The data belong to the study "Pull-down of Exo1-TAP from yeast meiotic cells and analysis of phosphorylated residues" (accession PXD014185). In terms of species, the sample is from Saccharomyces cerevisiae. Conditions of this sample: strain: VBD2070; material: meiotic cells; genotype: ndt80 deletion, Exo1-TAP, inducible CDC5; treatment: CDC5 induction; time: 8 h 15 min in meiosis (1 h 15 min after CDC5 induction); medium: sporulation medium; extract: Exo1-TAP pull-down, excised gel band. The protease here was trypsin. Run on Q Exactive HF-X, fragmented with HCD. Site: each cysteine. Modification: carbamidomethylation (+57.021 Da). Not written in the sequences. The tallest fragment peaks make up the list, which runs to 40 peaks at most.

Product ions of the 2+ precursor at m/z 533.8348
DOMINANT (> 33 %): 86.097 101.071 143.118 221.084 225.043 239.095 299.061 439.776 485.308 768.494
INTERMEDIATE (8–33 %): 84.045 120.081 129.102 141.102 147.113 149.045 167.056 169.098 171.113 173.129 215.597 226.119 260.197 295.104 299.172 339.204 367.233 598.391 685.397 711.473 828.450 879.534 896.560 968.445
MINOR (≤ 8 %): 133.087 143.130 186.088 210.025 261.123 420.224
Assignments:
- y1 +K, 147.113
- y2 +L, 260.197
- y4 +PQ, 485.308
- y5 +L, 598.391
- y6 +L, 711.473
- y7 +G, 768.494
- y8 +Q, 896.560
- b2 +GI, 171.113
- b3 +Q, 299.172
- y1-H2O, 129.102
- y8-NH3, 879.534
- a2, 143.118
- QG internal, 186.088
- PQ internal, 226.119
- LPQ internal, 339.204
- immonium Q-NH3, 84.045
- immonium L/I, 86.097
- immonium Q, 101.071
Likeliest peptide: GIQGLLPQLK - near certain, 99%
Modifications: none | Monoisotopic mass: 1065.6546 Da | Bond coverage: 7 of 9 | From protein: Exodeoxyribonuclease 1 (EXO1, P39875) | Residues: 2-11